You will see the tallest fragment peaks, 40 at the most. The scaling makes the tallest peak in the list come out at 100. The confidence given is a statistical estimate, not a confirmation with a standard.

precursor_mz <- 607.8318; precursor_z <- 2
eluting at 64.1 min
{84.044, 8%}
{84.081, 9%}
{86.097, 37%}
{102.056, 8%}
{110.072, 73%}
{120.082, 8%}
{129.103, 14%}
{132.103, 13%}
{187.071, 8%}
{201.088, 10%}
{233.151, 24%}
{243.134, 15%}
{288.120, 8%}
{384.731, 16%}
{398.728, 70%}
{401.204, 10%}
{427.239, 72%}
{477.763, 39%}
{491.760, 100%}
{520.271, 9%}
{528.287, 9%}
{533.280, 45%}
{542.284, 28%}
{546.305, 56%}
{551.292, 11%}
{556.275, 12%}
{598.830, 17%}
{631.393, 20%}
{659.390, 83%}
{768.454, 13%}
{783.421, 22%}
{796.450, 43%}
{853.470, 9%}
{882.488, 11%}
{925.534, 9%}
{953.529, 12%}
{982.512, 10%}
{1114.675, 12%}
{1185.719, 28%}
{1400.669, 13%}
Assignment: RFLEIHGETI, confident
Modifications: none
Elemental formula: C55H87N15O16
Precursor error: +2.9 ppm
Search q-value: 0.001
Protein match: Ganglioside-induced differentiation-associated protein 2 (GDAP2, Q9NXN4)
Protein positions: 191-200
Organism: Homo sapiens
Precursor neutral mass: 1213.649 Da
Peaks accounted for:
- b8++, 491.760
- b5, 659.390
- imm H, 110.072
- b7++, 427.239
- b6++, 398.728
- b4, 546.305
- b9-H2O++, 533.280
- b6, 796.450
- imm L/I, 86.097
- b9++, 542.284
- y2, 233.151
- a5, 631.393
- prec-H2O++, 598.830
- internal-LE, 243.134
- y1, 132.103
- a6, 768.454
- y5, 556.275
- y4-H2O, 401.204
- b8, 982.512
- b7, 853.470
- internal-GET, 288.120
- imm F, 120.082
- imm E-H2O, 84.044
- imm E, 102.056
- internal-GE, 187.071

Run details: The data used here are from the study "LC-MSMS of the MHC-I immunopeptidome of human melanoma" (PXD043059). The biological material was derived from Homo sapiens. Recorded for this sample: extract: MHC class I immunoprecipitated peptides. Sample preparation did not include digestion with a protease. Measurements were performed with orbitrap as the instrument.